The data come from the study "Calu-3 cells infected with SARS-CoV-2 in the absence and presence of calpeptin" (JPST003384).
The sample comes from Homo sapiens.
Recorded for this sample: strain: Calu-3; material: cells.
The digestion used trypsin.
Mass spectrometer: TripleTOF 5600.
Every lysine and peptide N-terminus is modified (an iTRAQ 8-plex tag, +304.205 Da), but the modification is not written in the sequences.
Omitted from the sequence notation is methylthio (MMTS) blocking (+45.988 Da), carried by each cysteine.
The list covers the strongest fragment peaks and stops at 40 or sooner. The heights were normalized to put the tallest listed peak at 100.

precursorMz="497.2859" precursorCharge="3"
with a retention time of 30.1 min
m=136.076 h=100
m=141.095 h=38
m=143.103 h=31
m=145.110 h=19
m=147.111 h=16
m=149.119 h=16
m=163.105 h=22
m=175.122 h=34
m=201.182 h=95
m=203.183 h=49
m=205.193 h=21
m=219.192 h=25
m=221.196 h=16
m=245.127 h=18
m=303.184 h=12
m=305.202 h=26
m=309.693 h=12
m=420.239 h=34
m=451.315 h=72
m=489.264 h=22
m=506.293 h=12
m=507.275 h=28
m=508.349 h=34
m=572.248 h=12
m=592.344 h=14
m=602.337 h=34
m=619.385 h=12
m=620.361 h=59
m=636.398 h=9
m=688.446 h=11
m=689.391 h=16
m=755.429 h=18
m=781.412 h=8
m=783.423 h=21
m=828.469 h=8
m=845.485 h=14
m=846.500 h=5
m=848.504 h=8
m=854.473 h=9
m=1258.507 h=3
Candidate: DSLYAQGK [secure]
Theoretical neutral mass: 1488.8398 Da | Mass error: -2.6 ppm | Explained intensity: 45% | Bonds covered: 7 of 7 | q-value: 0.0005 | From protein: Large ribosomal subunit protein eL42 (RPL36A, P83881) | Protein's organism: Homo sapiens
Fragment ions: 451.315: y1, 508.349: y2, 636.398: y3, 420.239: b1, 507.275: b2, 620.361: b3, 783.423: b4, 854.473: b5, 619.385: y3-NH3, 489.264: b2-H2O, 602.337: b3-H2O, 755.429: a4, 136.076: imm. Y